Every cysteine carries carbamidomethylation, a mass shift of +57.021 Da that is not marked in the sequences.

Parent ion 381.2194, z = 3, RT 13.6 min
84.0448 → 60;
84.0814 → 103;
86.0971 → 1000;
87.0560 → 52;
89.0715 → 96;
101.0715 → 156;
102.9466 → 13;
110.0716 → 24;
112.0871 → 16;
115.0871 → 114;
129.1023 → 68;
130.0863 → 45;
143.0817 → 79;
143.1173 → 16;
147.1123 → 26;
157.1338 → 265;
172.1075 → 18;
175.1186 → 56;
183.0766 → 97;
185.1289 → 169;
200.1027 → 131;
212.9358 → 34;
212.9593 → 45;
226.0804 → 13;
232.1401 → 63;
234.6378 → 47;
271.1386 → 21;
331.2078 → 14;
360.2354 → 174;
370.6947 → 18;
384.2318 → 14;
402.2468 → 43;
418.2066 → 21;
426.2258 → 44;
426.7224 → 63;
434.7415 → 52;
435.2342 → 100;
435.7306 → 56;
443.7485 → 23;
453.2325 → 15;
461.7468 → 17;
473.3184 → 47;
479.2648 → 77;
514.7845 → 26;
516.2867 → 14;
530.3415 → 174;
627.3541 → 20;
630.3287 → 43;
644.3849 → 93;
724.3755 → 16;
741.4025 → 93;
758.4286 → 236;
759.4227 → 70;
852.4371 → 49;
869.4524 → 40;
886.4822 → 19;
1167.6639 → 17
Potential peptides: {"LAAQNNGIGRK": "99%"}
Formula: C47H84N18O15
Monoisotopic mass: 1140.6364 Da
Share of listed intensity explained: 76%
Peak labels:
84.0448 → 60 = imm(Q-NH3);
84.0814 → 103 = imm(K-NH3);
86.0971 → 1000 = imm(L/I);
87.0560 → 52 = imm(N);
89.0715 → 96 = ?;
101.0715 → 156 = imm(Q);
102.9466 → 13 = ?;
110.0716 → 24 = ?;
112.0871 → 16 = imm(R-NH3);
115.0871 → 114 = internal AA-CO;
129.1023 → 68 = y1-H2O;
130.0863 → 45 = y1-NH3;
143.0817 → 79 = internal AA;
143.1173 → 16 = ?;
147.1123 → 26 = y1;
157.1338 → 265 = a2;
172.1075 → 18 = y3-NH3++;
175.1186 → 56 = ?;
183.0766 → 97 = ?;
185.1289 → 169 = b2;
200.1027 → 131 = internal AQ;
212.9358 → 34 = ?;
212.9593 → 45 = ?;
226.0804 → 13 = ?;
232.1401 → 63 = ?;
234.6378 → 47 = ?;
271.1386 → 21 = internal AAQ;
331.2078 → 14 = ?;
360.2354 → 174 = y3;
370.6947 → 18 = ?;
384.2318 → 14 = ?;
402.2468 → 43 = ?;
418.2066 → 21 = ?;
426.2258 → 44 = ?;
426.7224 → 63 = ?;
434.7415 → 52 = ?;
435.2342 → 100 = y8-NH3++;
435.7306 → 56 = ?;
443.7485 → 23 = y8++;
453.2325 → 15 = ?;
461.7468 → 17 = ?;
473.3184 → 47 = y4;
479.2648 → 77 = y9++;
514.7845 → 26 = y10++;
516.2867 → 14 = ?;
530.3415 → 174 = y5;
627.3541 → 20 = y6-NH3;
630.3287 → 43 = ?;
644.3849 → 93 = y6;
724.3755 → 16 = ?;
741.4025 → 93 = y7-NH3;
758.4286 → 236 = y7;
759.4227 → 70 = ?;
852.4371 → 49 = ?;
869.4524 → 40 = y8-NH3;
886.4822 → 19 = y8;
1167.6639 → 17 = ?

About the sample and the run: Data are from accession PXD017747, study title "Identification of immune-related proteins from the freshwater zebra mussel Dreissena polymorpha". organism=Dreissena polymorpha. Cleavage enzyme: trypsin. The spectra were recorded on Q Exactive HF.